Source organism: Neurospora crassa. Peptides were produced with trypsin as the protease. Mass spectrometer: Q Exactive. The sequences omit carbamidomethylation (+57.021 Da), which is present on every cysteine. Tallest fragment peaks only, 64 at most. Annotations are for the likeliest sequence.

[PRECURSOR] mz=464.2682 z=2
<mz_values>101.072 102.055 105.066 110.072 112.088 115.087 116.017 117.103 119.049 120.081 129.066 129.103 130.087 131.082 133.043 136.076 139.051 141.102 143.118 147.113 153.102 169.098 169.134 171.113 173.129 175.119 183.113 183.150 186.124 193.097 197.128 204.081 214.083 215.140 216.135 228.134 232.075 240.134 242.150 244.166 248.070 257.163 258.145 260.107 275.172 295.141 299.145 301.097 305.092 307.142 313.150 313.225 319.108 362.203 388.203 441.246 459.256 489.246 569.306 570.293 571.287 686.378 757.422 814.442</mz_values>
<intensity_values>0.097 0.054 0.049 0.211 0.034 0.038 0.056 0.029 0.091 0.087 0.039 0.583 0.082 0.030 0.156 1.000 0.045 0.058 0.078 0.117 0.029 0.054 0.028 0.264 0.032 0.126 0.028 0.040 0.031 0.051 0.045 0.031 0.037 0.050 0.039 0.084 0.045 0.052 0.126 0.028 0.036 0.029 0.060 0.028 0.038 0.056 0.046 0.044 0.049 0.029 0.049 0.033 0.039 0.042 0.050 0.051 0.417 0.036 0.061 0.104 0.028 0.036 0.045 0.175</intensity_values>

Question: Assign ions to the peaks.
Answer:
m/z 147.11: y1
m/z 275.17: y2
m/z 362.20: y3
m/z 459.26: y4
m/z 686.38: y6
m/z 757.42: y7
m/z 814.44: y8
m/z 171.11: b2
m/z 242.15: b3
m/z 129.10: y1-H2O
m/z 130.09: y1-NH3
m/z 257.16: y2-H2O
m/z 258.15: y2-NH3
m/z 441.25: y4-H2O
m/z 569.31: y5-H2O
m/z 570.29: y5-NH3
m/z 153.10: b2-H2O
m/z 143.12: a2
m/z 228.13: int(GAV)
m/z 295.14: int(QPS-H2O)
m/z 313.15: int(QPS)
m/z 101.07: imm. Q

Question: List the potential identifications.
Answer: IGAVQPSQK [99%]